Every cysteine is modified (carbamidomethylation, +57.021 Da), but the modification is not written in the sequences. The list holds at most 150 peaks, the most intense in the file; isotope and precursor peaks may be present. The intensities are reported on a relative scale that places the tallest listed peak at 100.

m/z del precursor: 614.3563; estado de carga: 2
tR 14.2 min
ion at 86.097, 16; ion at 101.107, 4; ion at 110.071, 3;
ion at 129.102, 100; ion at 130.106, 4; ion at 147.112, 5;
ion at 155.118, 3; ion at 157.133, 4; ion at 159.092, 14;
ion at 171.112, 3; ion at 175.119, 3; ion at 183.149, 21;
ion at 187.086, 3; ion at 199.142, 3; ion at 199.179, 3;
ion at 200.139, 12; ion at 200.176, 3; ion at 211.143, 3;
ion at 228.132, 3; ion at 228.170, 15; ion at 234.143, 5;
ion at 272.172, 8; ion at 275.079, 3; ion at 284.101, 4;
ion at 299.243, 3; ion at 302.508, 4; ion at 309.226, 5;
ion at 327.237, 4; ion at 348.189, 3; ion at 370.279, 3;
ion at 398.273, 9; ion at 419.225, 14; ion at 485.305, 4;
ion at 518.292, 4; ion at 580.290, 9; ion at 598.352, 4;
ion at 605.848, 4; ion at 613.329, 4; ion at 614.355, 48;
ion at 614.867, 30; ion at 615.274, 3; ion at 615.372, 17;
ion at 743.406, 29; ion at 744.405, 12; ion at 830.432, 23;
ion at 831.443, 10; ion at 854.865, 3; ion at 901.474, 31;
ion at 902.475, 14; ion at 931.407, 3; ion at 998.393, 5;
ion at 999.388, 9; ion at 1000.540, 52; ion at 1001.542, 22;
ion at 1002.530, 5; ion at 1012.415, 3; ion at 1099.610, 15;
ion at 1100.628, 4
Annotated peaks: 147.11 (y_1), 234.14 (y_2), 348.19 (y_3), 419.23 (y_4), 518.29 (y_5), 743.41 (y_7), 830.43 (y_8), 901.47 (y_9), 1000.54 (y_10), 1099.61 (y_11), 228.17 (b_2), 327.24 (b_3), 398.27 (b_4), 485.31 (b_5), 129.10 (y_1-18), 211.14 (b_2-17), 309.23 (b_3-18), 101.11 (a_1), 200.18 (a_2), 299.24 (a_3), 370.28 (a_4), 605.85 (prec-17^2), 614.36 (prec^2), 171.11 (internal VA), 199.14 (internal VV), 200.14 (internal QV-28), 228.13 (internal QV), 130.11 (y_1-18+i), 744.41 (y_7+i), 831.44 (y_8+i), 902.48 (y_9+i), 1001.54 (y_10+i)
Assignment: KVVASPQVANSK (99%)
Molecular formula: C53H94N16O17 | Error: -0.2 ppm | Share of listed intensity explained: 71% | Backbone bonds with an ion: 10 of 11 | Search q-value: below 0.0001

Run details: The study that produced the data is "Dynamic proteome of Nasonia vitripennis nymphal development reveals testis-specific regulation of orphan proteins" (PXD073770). The sample originates from Nasonia vitripennis. Protease for the digest: trypsin. Instrument: Q Exactive HF.